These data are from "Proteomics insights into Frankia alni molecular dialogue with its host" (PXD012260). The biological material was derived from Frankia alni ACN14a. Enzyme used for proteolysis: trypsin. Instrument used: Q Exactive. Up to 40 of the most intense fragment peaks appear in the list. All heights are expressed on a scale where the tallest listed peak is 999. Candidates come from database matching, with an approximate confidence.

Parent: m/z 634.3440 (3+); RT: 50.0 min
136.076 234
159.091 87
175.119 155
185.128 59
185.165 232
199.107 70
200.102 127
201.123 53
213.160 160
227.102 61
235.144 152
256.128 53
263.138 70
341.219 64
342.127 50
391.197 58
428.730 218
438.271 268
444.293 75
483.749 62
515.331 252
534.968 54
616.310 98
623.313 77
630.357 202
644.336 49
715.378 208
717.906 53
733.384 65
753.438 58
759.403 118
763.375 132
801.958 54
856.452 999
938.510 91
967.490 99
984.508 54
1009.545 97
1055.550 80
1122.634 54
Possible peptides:
1. YVQAATVLAQPEDAGVLR - 99%
Formula: C84H137N23O27
Calculated mass: 1900.0054 Da
Precursor mass error: +2.5 ppm
Backbone bonds with an ion: 11 of 17
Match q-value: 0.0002
Protein: Phosphoribosylformylglycinamidine synthase subunit PurL (purL, Q0RB35)
Residues: 485-502
Precursor neutral mass: 1900.010 Da
Residues whose order the peaks leave open: Y1-V2, A4-V7, G15-L17
Peak labels: imm Y 136.076, y(1) 175.119, internal-LA 185.128, internal-VL-CO 185.165, internal-PE-CO 199.107, internal-QA 200.102, internal-TV 201.123, internal-VL 213.160, internal-PE 227.102, a(2) 235.144, b(2) 263.138, internal-AGVL 341.219, internal-PED 342.127, b(3) 391.197, y(8) 2+ 428.730, y(4) 444.293, y(9)-H2O 2+ 483.749, y(5) 515.331, b(6)-H2O 616.310, y(6) 630.357, b(7)-H2O 715.378, b(7) 733.384, y(7) 759.403, y(8) 856.452, y(9)-NH3 967.490, y(9) 984.508, y(10) 1055.550